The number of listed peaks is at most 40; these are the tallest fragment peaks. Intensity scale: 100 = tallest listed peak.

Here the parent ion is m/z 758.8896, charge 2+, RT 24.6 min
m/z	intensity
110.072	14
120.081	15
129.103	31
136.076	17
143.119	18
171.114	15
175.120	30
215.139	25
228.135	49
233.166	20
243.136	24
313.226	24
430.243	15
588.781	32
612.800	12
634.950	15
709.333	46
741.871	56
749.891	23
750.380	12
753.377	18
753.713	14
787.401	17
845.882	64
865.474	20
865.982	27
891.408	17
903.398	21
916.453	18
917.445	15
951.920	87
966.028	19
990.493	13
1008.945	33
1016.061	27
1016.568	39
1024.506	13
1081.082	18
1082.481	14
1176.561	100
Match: AVGLPYEVEEPGTR, probability 99%
Error: +5.1 ppm | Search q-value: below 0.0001 | Protein match: Uncharacterized protein (DEACI_0188, A0A8S0Y073) | Location: 27-40 | Taxon: Acididesulfobacillus acetoxydans | Observed mass: 1515.765 Da
Explained peaks: 1176.56 is y10; 228.14 is b3; 588.78 is y10++; 175.12 is y1; 749.89 is p-H2O++; 143.12 is a2; 787.40 is y7; 136.08 is Y immonium; 430.24 is y4; 171.11 is b2; 750.38 is p-NH3++

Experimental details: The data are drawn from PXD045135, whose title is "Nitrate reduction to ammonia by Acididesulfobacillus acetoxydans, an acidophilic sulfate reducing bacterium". The material is from Acididesulfobacillus acetoxydans. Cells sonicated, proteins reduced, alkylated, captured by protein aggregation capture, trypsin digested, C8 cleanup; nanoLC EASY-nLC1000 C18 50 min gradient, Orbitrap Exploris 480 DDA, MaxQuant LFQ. Experimental condition: strain: DSM 29876; material: cells; medium: anoxic basal medium with glycerol and yeast extract; time: mid-exponential phase; treatment: nitrate as electron acceptor (20 mM nitrate). Peptides were generated by digestion with trypsin. Instrument and fragmentation method: Orbitrap Exploris 480, HCD.